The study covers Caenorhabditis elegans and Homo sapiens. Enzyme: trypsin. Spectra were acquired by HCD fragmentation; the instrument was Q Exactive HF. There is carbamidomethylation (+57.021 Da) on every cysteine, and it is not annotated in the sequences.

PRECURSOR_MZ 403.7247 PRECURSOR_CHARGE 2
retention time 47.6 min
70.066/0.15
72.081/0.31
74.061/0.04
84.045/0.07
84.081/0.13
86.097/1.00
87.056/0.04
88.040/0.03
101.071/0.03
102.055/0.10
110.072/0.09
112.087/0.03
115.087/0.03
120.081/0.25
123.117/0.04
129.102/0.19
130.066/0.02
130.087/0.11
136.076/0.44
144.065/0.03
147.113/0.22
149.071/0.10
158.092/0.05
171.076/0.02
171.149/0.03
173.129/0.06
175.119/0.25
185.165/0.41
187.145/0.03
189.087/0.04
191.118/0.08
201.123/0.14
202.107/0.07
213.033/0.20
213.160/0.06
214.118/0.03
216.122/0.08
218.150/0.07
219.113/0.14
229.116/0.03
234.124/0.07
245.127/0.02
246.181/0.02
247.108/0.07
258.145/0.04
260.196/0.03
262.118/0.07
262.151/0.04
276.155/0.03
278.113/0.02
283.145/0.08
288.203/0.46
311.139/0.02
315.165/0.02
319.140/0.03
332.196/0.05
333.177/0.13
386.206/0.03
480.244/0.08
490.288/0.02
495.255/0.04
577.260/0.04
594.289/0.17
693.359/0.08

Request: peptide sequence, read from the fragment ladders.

The precursor appears at m/z 403.7247 with charge 2+; its neutral mass is 805.435 Da.

Start at 19.018 (water plus a proton) and follow the y series from the C-terminus:
y1 147.113: +128.095 = K
y2 276.155: +129.042 = E
y3 333.177: +57.022 = G
y4 480.244: +147.067 = F
y5 594.289: +114.045 = N
y6 693.359: +99.070 = V
Subtract the last y ion from the whole peptide (MH+): 113.08 = L/I

So the match is LVNFGEK, and its mass works out to 805.433 Da. Caveat: nothing in these steps tells L from I.

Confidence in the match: 99%
Fragment matches: 72.081 is V immonium; 84.045 is E-H2O immonium; 84.081 is K-NH3 immonium; 86.097 is L/I immonium; 87.056 is N immonium; 102.055 is E immonium; 120.081 is F immonium; 129.102 is y1-H2O; 130.087 is y1-NH3; 147.113 is y1; 185.165 is a2; 213.160 is b2; 214.118 is int. VN; 234.124 is int. NF-CO; 258.145 is y2-H2O; 262.118 is int. NF; 276.155 is y2; 315.165 is y3-H2O; 319.140 is int. NFG; 333.177 is y3; 480.244 is y4; 577.260 is y5-NH3; 594.289 is y5; 693.359 is y6